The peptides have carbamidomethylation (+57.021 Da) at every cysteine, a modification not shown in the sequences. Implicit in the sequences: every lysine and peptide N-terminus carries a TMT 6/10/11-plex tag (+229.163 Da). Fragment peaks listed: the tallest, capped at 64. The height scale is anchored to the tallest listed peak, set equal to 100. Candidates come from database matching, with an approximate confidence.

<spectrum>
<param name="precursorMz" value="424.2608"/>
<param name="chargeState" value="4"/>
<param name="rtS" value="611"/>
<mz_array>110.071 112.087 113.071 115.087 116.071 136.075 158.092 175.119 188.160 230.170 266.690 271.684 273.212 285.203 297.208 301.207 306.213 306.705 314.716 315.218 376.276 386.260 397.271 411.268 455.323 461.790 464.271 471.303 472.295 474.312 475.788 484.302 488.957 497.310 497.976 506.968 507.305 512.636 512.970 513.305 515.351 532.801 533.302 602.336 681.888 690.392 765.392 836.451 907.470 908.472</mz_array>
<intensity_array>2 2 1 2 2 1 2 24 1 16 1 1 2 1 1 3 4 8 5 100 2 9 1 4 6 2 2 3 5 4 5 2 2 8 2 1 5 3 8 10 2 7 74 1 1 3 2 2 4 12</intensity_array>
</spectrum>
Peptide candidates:
#1 AYKEDPKR (near certain)
Modified residues: only the fixed ones | Elemental formula: C68[13C]12H131N16[15N]3O20 | Calculated monoisotopic mass: 1693.0131 Da | Precursor error: +0.6 ppm | Intensity explained: 69% | Backbone bonds with an ion: 7 of 7 | Order not fixed by the main ion series: none
Fragment assignments: 112.087 Imm-R-NH3, 136.075 Imm-Y, 158.092 y1-NH3+, 175.119 y1+, 230.170 intact tag, 266.690 y2++, 273.212 a1+, 301.207 b1+, 306.705 y3-NH3++, 315.218 y3++, 411.268 b3++, 464.271 b2+, 475.788 b4++, 507.305 b7+++, 515.351 y2-NH3+, 533.302 b5++, 602.336 internal KED, 765.392 internal YKED

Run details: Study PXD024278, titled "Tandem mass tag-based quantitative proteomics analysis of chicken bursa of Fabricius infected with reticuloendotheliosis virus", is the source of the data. Taxon: Gallus gallus. Sample conditions: strain: specific-pathogen-free chicken; material: bursa of Fabricius; fraction: 5. Proteolytic enzyme: trypsin. Which instrument and fragmentation? Q Exactive Plus and HCD.